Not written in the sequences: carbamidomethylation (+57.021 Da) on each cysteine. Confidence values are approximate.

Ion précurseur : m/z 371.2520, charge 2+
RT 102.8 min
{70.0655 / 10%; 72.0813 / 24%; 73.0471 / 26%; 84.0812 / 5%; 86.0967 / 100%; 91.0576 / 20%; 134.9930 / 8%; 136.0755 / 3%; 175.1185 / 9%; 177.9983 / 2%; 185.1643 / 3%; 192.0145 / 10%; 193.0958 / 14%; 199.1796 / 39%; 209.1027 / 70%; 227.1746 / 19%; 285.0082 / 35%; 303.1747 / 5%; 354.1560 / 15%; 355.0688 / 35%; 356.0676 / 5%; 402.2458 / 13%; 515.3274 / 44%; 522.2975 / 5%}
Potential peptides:
* LLLVGAR [90%]
Elemental formula: C34H64N10O8
Calculated mass: 740.4909 Da
Mass error: -1.9 ppm
Backbone bonds with an ion: 4 of 6
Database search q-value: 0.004
Source protein: M61 glycyl aminopeptidase (PP_4586, Q88E80)
Residues: 231-237
Measured neutral mass: 740.489 Da
Fragment assignments:
{70.0655 / 10% "unknown"; 72.0813 / 24% "Imm-V"; 73.0471 / 26% "unknown"; 84.0812 / 5% "unknown"; 86.0967 / 100% "Imm-L/I"; 91.0576 / 20% "unknown"; 134.9930 / 8% "unknown"; 136.0755 / 3% "unknown"; 175.1185 / 9% "y1+"; 177.9983 / 2% "unknown"; 185.1643 / 3% "unknown"; 192.0145 / 10% "unknown"; 193.0958 / 14% "unknown"; 199.1796 / 39% "a2+"; 209.1027 / 70% "unknown"; 227.1746 / 19% "b2+"; 285.0082 / 35% "unknown"; 303.1747 / 5% "y3+"; 354.1560 / 15% "unknown"; 355.0688 / 35% "unknown"; 356.0676 / 5% "unknown"; 402.2458 / 13% "y4+"; 515.3274 / 44% "y5+"; 522.2975 / 5% "unknown"}

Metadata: Taxon: Pseudomonas putida KT2440. Experimental condition: strain: PaW85 (KT2440 isogenic); material: whole cells; genotype: wild type; medium: M9 glucose + casamino acids; time: mid-log phase. Protein digestion was performed with trypsin. Measured on LTQ Orbitrap XL.